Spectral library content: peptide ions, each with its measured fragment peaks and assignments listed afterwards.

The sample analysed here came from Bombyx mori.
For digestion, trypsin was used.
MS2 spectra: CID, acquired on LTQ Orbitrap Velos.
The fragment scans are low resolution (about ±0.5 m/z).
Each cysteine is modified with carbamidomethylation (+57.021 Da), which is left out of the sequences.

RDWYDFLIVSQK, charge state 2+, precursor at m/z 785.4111
[253.26, 108] [295.37, 132]
[362.48, 140][y3] [441.32, 141][b3-NH3]
[446.37, 123] [461.53, 282][y4]
[462.46, 187] [478.96, 107]
[513.28, 218] [514.42, 101]
[524.69, 148] [549.98, 191]
[569.45, 169] [589.37, 112]
[608.21, 238] [621.54, 180][b4]
[624.22, 117] [626.48, 257]
[636.48, 395] [638.81, 279]
[667.38, 150] [687.64, 117][y6]
[689.22, 141] [690.54, 178]
[692.33, 192] [706.61, 106]
[732.70, 158] [736.47, 999][b5]
[737.58, 127][b5 M+1] [738.65, 159]
[739.65, 111] [743.76, 250]
[754.42, 109] [765.47, 271]
[767.11, 792] [767.83, 450]
[768.80, 119] [816.61, 142][y7-H2O]
[821.46, 154] [834.31, 164]
[834.94, 477][y7] [836.04, 107][y7 M+1]
[838.61, 103] [845.12, 268]
[883.64, 177][b6] [931.59, 144]
[968.79, 207] [981.53, 160]
[996.53, 435][b7] [1015.73, 324]
[1017.01, 124] [1109.69, 551][b8]
[1110.82, 792] [1114.80, 377]
[1115.81, 143] [1132.69, 105]
[1208.81, 898][b9] [1209.93, 344][b9 M+1]
[1230.92, 134] [1277.89, 247][b10-H2O]
[1295.95, 233][b10] [1297.89, 112]
[1342.71, 461] [1425.00, 235]
Reliability: 0.99

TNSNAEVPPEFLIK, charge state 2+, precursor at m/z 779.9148
[314.12, 20] [373.34, 42][y3]
[433.27, 37] [470.20, 19]
[484.26, 23] [485.28, 19]
[488.22, 23][b5] [532.37, 23]
[552.39, 23] [582.31, 43]
[587.54, 33] [599.41, 33][b6-H2O]
[600.39, 28] [617.24, 27][b6]
[642.44, 21] [654.33, 22]
[659.40, 41] [664.41, 56]
[665.35, 46] [681.53, 147]
[682.41, 96] [683.32, 45]
[686.83, 48] [688.44, 18][a7]
[698.46, 113][b7-H2O] [699.39, 312][b7-NH3]
[700.44, 105][b7-NH3 M+1] [716.46, 280][b7]
[717.42, 129][b7 M+1] [718.60, 20]
[729.81, 19] [735.36, 22]
[757.92, 24] [761.62, 53]
[762.54, 62] [763.48, 20]
[811.51, 24] [826.63, 32][y7-NH3]
[842.37, 21] [843.62, 999][y7]
[844.61, 487][y7 M+1] [845.68, 33]
[900.67, 28] [942.77, 133][y8]
[943.71, 137] [1023.32, 36]
[1040.53, 23] [1053.48, 26]
[1071.76, 100][y9] [1072.85, 31][y9 M+1]
[1142.68, 68][y10] [1143.86, 19][y10 M+1]
[1193.77, 22] [1258.66, 23]
[1278.59, 26] [1283.72, 23]
[1329.25, 21] [1344.90, 29]
[1395.87, 31][b13-NH3] [1396.66, 25]
[1412.86, 41][b13] [1413.86, 22][b13 M+1]
[1448.96, 29] [1469.82, 25]
Reliability: 0.99

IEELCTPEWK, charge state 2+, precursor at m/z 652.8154
[215.09, 121][a2] [243.18, 421][b2]
[259.17, 28] [333.29, 180][y2]
[334.38, 23] [354.05, 33]
[372.25, 365][b3] [373.34, 40][b3 M+1]
[385.30, 22] [395.37, 28]
[403.17, 29] [431.69, 23]
[441.31, 20] [444.33, 51][y3-H2O]
[457.44, 97][a4] [462.38, 34][y3]
[485.30, 207][b4] [486.33, 77][b4 M+1]
[498.35, 41] [514.09, 59]
[532.13, 79] [542.24, 19][y4-NH3]
[554.43, 33] [559.33, 712][y4]
[560.34, 102][y4 M+1] [581.35, 18]
[597.50, 19] [598.75, 74]
[616.47, 36] [617.43, 67][a5]
[627.41, 59][b5-H2O] [628.33, 36]
[633.38, 35] [634.41, 40]
[635.43, 290] [636.50, 37]
[642.43, 52][y5-H2O] [660.49, 279][y5]
[661.54, 62][y5 M+1] [670.56, 25]
[694.36, 51] [710.47, 19]
[728.40, 159][b6-H2O] [729.50, 45][b6-H2O M+1]
[746.41, 189][b6] [747.44, 31][b6 M+1]
[802.39, 33][y6-H2O] [803.52, 44]
[820.46, 773][y6] [821.50, 214][y6 M+1]
[887.63, 25] [933.50, 407][y7]
[934.53, 103][y7 M+1] [954.55, 23][b8-H2O]
[972.55, 130][b8] [973.57, 44][b8 M+1]
[1044.65, 57] [1045.68, 19]
[1062.53, 999][y8] [1063.55, 361][y8 M+1]
[1158.60, 138][b9] [1159.57, 113][b9 M+1]
[1191.68, 48][y9] [1192.76, 35][y9 M+1]
Reliability: 0.99

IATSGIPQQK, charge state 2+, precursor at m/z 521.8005
[157.16, 48][a2] [185.15, 86][b2]
[228.24, 32] [279.16, 28]
[281.38, 25] [284.58, 17]
[286.30, 37][b3] [329.37, 22]
[331.39, 23] [341.28, 18]
[353.38, 25] [355.35, 42][b4-H2O]
[359.30, 53] [365.39, 16]
[373.35, 54][b4] [385.46, 30]
[394.78, 18] [412.37, 69][b5-H2O]
[421.05, 21] [424.33, 16]
[425.20, 23] [430.26, 147][b5]
[437.79, 22] [438.63, 17]
[439.31, 18] [454.72, 18]
[458.92, 18] [463.34, 18]
[477.34, 17] [479.40, 30]
[481.42, 18] [483.40, 29][y4-NH3]
[487.13, 16] [497.44, 47]
[498.44, 46] [499.47, 24]
[500.35, 999][y4] [501.39, 244][y4 M+1]
[503.36, 63] [504.37, 64]
[505.48, 49] [507.42, 30]
[512.84, 201][p-H2O^2] [513.47, 26]
[525.44, 57][b6-H2O] [526.39, 41]
[527.59, 16] [543.31, 342][b6]
[544.20, 89][b6 M+1] [552.57, 27]
[558.76, 39] [599.37, 21]
[613.54, 71][y5] [614.46, 29][y5 M+1]
[670.58, 144][y6] [671.53, 49][y6 M+1]
[685.48, 22] [702.64, 30]
[757.50, 133][y7] [758.54, 62][y7 M+1]
[858.64, 309][y8] [859.65, 60][y8 M+1]
[896.55, 26][b9] [929.62, 16]
Reliability: 0.99